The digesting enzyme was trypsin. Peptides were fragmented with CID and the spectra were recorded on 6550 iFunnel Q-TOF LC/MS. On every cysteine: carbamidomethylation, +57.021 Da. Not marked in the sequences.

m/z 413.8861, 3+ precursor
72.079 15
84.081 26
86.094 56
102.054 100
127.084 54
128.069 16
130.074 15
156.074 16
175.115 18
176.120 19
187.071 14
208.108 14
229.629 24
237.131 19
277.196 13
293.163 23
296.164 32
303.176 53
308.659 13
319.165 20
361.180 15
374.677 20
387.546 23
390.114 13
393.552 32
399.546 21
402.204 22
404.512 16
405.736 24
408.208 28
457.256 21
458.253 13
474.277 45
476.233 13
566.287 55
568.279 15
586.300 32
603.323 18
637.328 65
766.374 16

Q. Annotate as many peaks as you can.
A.
ion	m/z
y2 +QR	303.176
y3 +K(carb)	474.277
y4 +E	603.323
b2 +VH	237.131
b5 +ITD	566.287
b6 +A	637.328
b6++	319.165
b7 +E	766.374
y3-NH3	457.256
y4-NH3	586.300
y4-H2O++	293.163
prec-NH3+++	408.208
internal-DA	187.071
Imm-V	72.079
Imm-L/I	86.094
Imm-E	102.054

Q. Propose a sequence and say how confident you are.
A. VHITDAEK(carb)QR, probability 90%

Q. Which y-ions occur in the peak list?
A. y2, y3 and y4.

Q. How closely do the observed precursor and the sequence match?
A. The calculated m/z comes out at 413.8862, for an error of -0.2 ppm.

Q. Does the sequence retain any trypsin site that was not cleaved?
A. No missed sites.